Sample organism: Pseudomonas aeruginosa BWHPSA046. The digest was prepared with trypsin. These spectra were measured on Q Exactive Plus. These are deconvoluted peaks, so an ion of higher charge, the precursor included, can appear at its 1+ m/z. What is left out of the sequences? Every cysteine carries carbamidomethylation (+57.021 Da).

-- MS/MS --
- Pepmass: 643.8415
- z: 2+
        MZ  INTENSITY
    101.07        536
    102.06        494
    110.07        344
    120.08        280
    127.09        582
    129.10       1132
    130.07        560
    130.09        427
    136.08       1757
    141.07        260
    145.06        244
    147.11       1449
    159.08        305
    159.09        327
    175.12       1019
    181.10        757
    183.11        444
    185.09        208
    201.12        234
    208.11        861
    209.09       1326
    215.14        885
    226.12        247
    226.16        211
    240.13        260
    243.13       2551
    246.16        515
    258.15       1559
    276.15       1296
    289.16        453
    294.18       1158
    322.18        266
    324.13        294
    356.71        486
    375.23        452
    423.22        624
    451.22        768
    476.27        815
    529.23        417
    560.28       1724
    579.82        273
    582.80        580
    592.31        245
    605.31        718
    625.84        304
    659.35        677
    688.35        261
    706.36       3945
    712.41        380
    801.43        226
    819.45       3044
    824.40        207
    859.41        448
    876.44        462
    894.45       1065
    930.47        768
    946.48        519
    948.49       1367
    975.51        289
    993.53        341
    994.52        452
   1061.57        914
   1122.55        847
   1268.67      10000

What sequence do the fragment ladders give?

The 2+ precursor at m/z 643.8415 corresponds to a neutral mass of 1285.668 Da.

Series: y; read from: C-terminus; start: water plus a proton (19.018):
y1 147.11: +128.09 = K
y2 276.15: +129.04 = E
y3 375.23: +99.08 = V
y4 476.27: +101.04 = T
y5 605.31: +129.04 = E
y6 706.36: +101.05 = T
y7 819.45: +113.09 = L/I
y8 948.49: +129.04 = E
y9 1061.57: +113.08 = L/I
The last y ion falls 225.11 short of MH+, which corresponds to a gap that could be P + Q

Partial sequence: [225.11]LELTETVEK. Any L could be I.

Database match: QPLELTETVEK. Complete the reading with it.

- QP: calculated 225.111, observed 225.11
Peptide mass: 1285.677 Da (calculated).

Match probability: 0.90
Explained peaks:
a1	101.07
imm. E	102.06
y1-H2O	129.10
y1-NH3	130.09
y1	147.11
int TV-H2O	183.11
int TV	201.12
b2-H2O	208.11
b2-NH3	209.09
int LT	215.14
b2	226.12
int LE	243.13
y2-H2O	258.15
y2	276.15
b3-NH3	322.18
y3	375.23
b4-NH3	451.22
y4	476.27
y10 2+	579.82
y5	605.31
y6-H2O	688.35
y6	706.36
y7-H2O	801.43
y7	819.45
b8-H2O	894.45
y8-H2O	930.47
y8	948.49
b9-H2O	993.53
y9	1061.57